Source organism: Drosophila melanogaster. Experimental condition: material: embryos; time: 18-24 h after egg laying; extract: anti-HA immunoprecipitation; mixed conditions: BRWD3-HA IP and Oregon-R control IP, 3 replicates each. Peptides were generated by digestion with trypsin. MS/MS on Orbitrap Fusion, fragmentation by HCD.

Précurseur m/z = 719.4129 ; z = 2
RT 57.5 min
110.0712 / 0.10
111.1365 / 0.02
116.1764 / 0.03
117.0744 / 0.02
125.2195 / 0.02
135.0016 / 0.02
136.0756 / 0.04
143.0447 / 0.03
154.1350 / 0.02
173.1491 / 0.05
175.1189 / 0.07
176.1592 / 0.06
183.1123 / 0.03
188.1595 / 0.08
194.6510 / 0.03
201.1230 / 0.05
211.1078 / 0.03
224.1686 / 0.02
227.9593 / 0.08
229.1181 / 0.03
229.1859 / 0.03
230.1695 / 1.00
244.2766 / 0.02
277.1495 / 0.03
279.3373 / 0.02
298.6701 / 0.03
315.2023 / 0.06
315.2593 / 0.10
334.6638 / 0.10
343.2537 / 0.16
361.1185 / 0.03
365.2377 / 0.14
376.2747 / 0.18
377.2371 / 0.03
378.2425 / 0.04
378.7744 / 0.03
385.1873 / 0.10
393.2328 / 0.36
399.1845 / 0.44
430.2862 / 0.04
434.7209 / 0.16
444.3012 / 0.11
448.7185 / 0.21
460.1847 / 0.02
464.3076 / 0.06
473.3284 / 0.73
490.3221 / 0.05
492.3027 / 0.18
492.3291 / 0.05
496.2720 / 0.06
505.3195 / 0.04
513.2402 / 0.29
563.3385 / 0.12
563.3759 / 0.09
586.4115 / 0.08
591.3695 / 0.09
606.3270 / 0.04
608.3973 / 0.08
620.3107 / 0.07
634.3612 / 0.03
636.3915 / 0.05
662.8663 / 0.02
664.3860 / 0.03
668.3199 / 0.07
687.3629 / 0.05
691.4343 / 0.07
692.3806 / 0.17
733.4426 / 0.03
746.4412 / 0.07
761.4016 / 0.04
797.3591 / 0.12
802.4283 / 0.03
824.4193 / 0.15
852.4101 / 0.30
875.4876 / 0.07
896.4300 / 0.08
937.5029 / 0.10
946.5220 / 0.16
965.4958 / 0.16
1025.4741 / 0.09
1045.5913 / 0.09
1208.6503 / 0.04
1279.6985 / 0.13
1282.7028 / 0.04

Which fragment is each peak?
y1+ +K(tmt) at 376.2747 | y2+ +P at 473.3284 | y3+ +L at 586.4115 | y4+ +C(cam) at 746.4412 | y5+ +E at 875.4876 | y6+ +A at 946.5220 | y7+ +V at 1045.5913 | b1+ +(tmt)-Y at 393.2328 | b2+ +V at 492.3027 | b3+ +A at 563.3385 | b4+ +E at 692.3806 | b5+ +C(cam) at 852.4101 | b6+ +L at 965.4958 | a1+ at 365.2377 | a2+ at 464.3076 | a4+ at 664.3860 | a5+ at 824.4193 | a6+ at 937.5029 | AEC(cam) internal at 361.1185 | VAEC(cam) internal at 460.1847 | immonium Y at 136.0756 | whole tag at 230.1695

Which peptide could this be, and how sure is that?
{"(tmt)-YVAEC(cam)LPK(tmt)": "confident"}

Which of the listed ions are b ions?
b1, b2, b3, b4, b5 and b6.

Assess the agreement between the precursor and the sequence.
The m/z calculates to 719.4124, so the error is +0.6 ppm.

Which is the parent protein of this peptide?
NADH dehydrogenase [ubiquinone] iron-sulfur protein 3, mitochondrial (ND-30, Q9VZU4), residues 66 to 73.